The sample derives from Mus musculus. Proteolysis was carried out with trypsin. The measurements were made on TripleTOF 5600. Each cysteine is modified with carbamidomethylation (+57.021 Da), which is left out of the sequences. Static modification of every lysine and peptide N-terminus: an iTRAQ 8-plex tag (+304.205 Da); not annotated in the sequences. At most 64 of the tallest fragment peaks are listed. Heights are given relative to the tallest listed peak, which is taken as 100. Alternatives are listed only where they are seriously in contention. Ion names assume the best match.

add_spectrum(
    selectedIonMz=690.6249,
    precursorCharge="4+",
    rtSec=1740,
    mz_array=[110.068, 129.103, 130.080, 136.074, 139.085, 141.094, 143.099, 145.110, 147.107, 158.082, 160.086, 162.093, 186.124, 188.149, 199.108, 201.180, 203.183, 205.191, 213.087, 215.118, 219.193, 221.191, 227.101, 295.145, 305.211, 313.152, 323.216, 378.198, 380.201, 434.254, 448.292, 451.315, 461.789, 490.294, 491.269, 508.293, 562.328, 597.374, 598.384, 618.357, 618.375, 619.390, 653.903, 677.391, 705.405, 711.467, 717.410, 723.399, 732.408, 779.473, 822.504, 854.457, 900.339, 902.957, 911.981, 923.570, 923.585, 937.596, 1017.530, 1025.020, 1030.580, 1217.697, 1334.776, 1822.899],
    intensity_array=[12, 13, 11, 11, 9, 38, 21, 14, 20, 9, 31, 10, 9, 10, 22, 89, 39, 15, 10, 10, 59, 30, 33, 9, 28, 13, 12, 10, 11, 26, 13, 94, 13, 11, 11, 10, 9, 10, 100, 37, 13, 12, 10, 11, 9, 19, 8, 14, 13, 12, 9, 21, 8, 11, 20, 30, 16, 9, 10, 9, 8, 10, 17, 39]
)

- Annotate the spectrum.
  - 451.32: y1
- 598.38: y2
- 711.47: y3
- 434.25: b1
- 491.27: b2
- 923.57: b3
- 618.36: b6^2
- 1334.78: b7
- 732.41: b8^2
- 854.46: b10^2
- 1822.90: b11
- 911.98: b11^2
- 1025.02: b13^2
- 822.50: y4-18
- 1217.70: b6-18
- 723.40: b8-18^2
- 902.96: b11-18^2
- 305.21: cleaved tag

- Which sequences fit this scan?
  EGKPTNVEEDDPELFK
Confidence: firm

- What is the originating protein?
  DnaJ homolog subfamily C member 8 (Dnajc8, Q6NZB0), residues 144 to 159.

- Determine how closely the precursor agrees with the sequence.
  The m/z calculates to 690.6271, so the error is -3.2 ppm.